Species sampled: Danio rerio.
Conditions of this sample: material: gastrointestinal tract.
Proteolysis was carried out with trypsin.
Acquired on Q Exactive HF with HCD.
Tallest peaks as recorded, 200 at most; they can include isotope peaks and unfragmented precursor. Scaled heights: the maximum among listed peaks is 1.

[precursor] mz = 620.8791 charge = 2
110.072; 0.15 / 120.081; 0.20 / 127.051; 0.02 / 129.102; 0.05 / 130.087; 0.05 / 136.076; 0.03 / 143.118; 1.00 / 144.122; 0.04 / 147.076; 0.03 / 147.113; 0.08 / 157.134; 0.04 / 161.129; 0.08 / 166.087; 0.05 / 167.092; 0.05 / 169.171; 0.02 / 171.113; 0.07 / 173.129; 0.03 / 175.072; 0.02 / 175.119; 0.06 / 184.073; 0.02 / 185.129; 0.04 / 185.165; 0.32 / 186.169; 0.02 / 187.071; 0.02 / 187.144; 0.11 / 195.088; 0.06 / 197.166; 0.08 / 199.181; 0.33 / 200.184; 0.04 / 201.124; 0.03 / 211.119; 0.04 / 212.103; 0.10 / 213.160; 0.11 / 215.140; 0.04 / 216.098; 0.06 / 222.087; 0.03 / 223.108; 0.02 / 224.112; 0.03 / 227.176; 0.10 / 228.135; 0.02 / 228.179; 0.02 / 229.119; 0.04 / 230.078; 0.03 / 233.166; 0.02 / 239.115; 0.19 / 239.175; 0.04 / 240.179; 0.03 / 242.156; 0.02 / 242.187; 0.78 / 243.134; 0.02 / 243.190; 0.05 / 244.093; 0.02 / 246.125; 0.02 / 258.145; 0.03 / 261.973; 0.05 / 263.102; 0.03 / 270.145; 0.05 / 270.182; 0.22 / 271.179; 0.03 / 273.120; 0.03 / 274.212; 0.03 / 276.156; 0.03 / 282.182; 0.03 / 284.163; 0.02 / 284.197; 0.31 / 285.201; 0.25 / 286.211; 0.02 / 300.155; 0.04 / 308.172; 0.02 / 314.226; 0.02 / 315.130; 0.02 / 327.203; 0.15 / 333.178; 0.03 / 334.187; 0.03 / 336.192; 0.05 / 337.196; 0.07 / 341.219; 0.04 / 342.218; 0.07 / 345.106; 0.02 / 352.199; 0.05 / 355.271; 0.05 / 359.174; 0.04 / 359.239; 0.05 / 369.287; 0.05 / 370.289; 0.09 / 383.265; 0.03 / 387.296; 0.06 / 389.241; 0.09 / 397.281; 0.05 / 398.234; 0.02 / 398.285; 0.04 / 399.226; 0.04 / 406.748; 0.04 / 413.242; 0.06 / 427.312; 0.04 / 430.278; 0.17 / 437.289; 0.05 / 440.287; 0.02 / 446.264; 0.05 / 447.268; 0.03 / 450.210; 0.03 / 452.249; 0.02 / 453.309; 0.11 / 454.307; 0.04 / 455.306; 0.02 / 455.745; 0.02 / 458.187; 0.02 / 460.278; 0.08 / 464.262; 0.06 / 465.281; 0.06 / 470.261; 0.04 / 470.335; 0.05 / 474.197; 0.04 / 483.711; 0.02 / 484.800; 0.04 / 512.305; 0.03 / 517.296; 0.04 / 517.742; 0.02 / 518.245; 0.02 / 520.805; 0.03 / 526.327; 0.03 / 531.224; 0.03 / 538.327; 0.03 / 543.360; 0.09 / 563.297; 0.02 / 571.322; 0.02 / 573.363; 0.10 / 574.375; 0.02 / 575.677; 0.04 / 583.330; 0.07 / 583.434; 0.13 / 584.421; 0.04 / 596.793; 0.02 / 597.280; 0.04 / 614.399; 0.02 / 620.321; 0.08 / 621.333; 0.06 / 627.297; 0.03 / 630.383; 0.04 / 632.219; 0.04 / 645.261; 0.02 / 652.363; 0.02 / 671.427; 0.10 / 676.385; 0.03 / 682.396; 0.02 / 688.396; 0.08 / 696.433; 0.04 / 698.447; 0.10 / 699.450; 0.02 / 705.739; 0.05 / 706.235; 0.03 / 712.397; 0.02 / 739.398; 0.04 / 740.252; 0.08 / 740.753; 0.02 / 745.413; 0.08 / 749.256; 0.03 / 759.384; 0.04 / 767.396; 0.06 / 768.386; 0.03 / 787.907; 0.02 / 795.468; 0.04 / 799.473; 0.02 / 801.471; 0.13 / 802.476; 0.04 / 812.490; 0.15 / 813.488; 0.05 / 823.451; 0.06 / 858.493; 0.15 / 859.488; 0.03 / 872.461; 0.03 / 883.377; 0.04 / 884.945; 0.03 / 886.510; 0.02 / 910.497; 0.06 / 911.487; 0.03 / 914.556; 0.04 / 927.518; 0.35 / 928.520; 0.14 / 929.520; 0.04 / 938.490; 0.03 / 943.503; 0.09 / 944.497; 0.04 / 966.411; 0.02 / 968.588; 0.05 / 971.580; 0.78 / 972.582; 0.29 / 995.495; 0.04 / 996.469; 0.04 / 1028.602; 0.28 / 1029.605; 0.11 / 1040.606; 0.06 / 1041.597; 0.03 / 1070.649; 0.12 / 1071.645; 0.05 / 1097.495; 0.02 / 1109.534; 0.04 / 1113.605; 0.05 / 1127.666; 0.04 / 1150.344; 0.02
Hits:
#1 (cam)-LVGLLDLALEK 80%
Precursor neutral mass: 1239.744 Da
Annotation:
| m/z | ion |
|---|---|
| 129.102 | y1-H2O |
| 130.087 | y1-NH3 |
| 143.118 | a1 |
| 144.122 | a1 13C |
| 147.113 | y1 |
| 171.113 | b1 |
| 242.187 | a2 |
| 243.190 | a2 13C |
| 258.145 | y2-H2O |
| 270.182 | b2 |
| 276.156 | y2 |
| 284.197 | internal GLL |
| 300.155 | internal DLA |
| 327.203 | b3 |
| 383.265 | internal VGLL |
| 389.241 | y3 |
| 399.226 | internal GLLD |
| 413.242 | internal LDLA |
| 440.287 | b4 |
| 460.278 | y4 |
| 573.363 | y5 |
| 688.396 | y6 |
| 801.471 | y7 |
| 802.476 | y7 13C |
| 914.556 | y8 |
| 971.580 | y9 |
| 972.582 | y9 13C |
| 1070.649 | y10 |
| 1071.645 | y10 13C |